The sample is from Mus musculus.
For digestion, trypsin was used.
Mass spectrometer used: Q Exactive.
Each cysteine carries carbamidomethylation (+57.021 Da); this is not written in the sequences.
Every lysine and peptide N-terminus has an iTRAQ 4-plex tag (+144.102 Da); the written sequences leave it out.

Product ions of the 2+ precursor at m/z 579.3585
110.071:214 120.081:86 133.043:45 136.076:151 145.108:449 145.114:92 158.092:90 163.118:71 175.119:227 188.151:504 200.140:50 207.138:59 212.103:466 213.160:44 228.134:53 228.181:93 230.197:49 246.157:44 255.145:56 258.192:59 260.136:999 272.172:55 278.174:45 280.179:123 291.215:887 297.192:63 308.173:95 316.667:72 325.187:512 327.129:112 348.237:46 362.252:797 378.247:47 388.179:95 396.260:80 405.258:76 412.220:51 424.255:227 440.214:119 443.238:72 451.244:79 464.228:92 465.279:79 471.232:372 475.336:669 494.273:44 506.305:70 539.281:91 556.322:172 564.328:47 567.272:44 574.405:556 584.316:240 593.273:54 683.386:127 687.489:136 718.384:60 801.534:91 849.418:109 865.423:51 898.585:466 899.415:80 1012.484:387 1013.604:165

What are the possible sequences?
DPNIVIAK (0.99)

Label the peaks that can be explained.
145.108 is intact tag, 200.140 is NI-CO internal, 212.103 is PN internal, 213.160 is IV internal, 228.134 is NI internal, 260.136 is b1, 291.215 is y1, 325.187 is PNI internal, 362.252 is y2, 424.255 is PNIV internal, 443.238 is a3, 471.232 is b3, 475.336 is y3, 556.322 is a4, 574.405 is y4, 584.316 is b4, 683.386 is b5, 687.489 is y5, 801.534 is y6, 898.585 is y7

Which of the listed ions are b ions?
b1, b3, b4 and b5.